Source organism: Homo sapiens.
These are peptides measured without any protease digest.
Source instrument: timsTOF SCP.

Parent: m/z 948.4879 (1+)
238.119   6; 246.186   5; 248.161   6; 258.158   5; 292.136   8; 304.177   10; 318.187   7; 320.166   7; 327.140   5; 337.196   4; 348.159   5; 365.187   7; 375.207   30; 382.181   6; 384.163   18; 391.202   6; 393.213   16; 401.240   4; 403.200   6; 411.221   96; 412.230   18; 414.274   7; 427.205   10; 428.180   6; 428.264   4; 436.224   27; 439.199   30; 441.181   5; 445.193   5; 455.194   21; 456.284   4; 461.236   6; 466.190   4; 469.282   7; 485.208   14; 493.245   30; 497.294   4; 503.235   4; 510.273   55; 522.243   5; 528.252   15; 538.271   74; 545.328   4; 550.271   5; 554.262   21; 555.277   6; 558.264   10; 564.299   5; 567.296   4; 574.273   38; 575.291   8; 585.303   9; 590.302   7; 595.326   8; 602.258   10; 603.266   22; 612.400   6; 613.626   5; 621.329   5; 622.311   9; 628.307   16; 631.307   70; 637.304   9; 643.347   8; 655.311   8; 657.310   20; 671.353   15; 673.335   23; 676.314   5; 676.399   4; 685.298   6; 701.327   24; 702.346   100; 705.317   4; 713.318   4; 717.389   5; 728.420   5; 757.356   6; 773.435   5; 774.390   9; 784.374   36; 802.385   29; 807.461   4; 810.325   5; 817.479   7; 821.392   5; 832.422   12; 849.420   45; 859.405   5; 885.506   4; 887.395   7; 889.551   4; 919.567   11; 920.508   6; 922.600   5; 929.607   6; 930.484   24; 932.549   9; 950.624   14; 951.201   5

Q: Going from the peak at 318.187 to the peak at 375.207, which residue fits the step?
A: The two peaks differ by 57.020; this matches glycine (G), residue mass 57.021.

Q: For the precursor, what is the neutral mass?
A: (m/z − 1.00728) × 1 = 947.481 Da.

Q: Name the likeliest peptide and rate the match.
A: VFAGYYTK
Confidence in the match: firm, 99%

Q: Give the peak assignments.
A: 248.161 = y2 | 318.187 = b3 | 327.140 = internal YY | 375.207 = b4 | 393.213 = y3-H2O | 411.221 = y3 | 412.230 = y3 M+1 | 428.180 = internal YYT | 439.199 = internal FAGY | 455.194 = internal AGYY | 485.208 = internal GYYT | 510.273 = a5 | 538.271 = b5 | 574.273 = y4 | 631.307 = y5 | 673.335 = a6 | 685.298 = y6-NH3 | 701.327 = b6 | 702.346 = y6 | 774.390 = a7 | 784.374 = b7-H2O | 802.385 = b7 | 849.420 = y7 | 930.484 = p-H2O

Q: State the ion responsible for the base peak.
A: m/z 702.346, ion y6, the last 6 residues (AGYYTK), charge 1+.

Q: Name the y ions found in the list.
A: y2, y3, y4, y5, y6 and y7.

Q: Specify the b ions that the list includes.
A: b3, b4, b5, b6 and b7.